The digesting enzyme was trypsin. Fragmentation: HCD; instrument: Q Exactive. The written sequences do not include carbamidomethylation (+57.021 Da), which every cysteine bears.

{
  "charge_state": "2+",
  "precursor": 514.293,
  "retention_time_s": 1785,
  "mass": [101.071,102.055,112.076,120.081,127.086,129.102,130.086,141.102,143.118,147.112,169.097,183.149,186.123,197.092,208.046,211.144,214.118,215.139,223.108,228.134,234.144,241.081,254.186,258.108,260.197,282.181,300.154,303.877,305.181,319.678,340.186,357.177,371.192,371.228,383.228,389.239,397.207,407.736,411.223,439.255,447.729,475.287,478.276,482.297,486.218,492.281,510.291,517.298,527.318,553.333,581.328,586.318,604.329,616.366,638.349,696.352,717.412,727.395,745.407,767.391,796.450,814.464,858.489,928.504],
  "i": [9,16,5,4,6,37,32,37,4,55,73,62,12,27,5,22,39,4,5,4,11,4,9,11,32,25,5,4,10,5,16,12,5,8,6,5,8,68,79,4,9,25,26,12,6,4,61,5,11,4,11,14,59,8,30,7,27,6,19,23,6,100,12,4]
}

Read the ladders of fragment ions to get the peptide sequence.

Precursor m/z 514.293, charge 2+, neutral mass 1026.571 Da.

With water plus a proton (19.018) as the starting point, the y ladder from the C-terminus reads:
y1 147.112: +128.094 = K
y2 234.144: +87.032 = S
y3 305.181: +71.037 = A
y5 475.287: +170.106 = possibly A + V, or G + L/I
y6 604.329: +129.042 = a mass that would fit E
y7 717.412: +113.083 = L/I
y8 814.464: +97.052 = P
y9 928.504: +114.040 = N
Subtracting the last y ion from MH+: 99.07 = V

These singly charged ions give only part of the sequence: VNPL[129.042][170.106]ASK. Each L may be isoleucine.

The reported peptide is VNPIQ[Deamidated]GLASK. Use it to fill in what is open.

Q[Deamidated] weighs 129.043, for the gap of 129.042.
GL weighs 170.106, for the gap of 170.106.
Total: 1026.571 Da calculated, 1026.571 Da from the precursor.

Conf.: confident, 99%
Peak labels: y1 (147.112), y2 (234.144), y3 (305.181), y5 (475.287), y6 (604.329), y7 (717.412), y8 (814.464), y8²⁺ (407.736), y9 (928.504), b2 (214.118), y1-H2O (129.102), y1-NH3 (130.086), y6-H2O (586.318), y8-H2O (796.450), b2-NH3 (197.092), a2 (186.123), internal IQ[Deamidated]G (300.154), internal PIQ[Deamidated] (340.186), internal Q[Deamidated]GLA (371.192), internal PIQ[Deamidated]G (397.207), internal PIQ[Deamidated]GL (510.291), internal PIQ[Deamidated]GLA (581.328)